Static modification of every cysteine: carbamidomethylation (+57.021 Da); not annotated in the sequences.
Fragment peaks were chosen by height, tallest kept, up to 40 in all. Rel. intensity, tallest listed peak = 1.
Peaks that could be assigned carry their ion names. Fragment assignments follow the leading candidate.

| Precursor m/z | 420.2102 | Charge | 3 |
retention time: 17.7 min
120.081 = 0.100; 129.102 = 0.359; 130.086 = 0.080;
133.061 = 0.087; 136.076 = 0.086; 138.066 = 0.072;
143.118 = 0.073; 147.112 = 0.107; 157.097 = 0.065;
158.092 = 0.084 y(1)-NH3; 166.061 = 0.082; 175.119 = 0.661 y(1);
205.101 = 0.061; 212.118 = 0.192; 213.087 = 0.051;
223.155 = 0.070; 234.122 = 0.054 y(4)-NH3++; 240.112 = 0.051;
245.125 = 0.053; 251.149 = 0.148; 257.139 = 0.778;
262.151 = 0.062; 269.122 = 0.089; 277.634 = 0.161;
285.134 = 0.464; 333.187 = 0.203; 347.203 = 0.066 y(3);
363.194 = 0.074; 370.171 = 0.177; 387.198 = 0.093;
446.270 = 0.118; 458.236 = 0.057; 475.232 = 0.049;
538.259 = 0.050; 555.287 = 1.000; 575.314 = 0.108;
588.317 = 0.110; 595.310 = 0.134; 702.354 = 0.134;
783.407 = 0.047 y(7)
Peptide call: DKTMADLHTAR
Probability: 0.90
PTMs: none
Matched intensity: 14%
Bonds covered: 3 of 10
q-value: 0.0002
Taxon: Mus musculus
Precursor neutral mass: 1257.609 Da

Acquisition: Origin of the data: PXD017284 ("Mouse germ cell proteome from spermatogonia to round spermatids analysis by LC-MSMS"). The sample analysed here came from Mus musculus. The sample: material: male germ cells; time: round spermatids; fraction: fraction 1. Digestion of the proteins employed trypsin. Acquisition details: instrument Q Exactive HF, fragmentation HCD.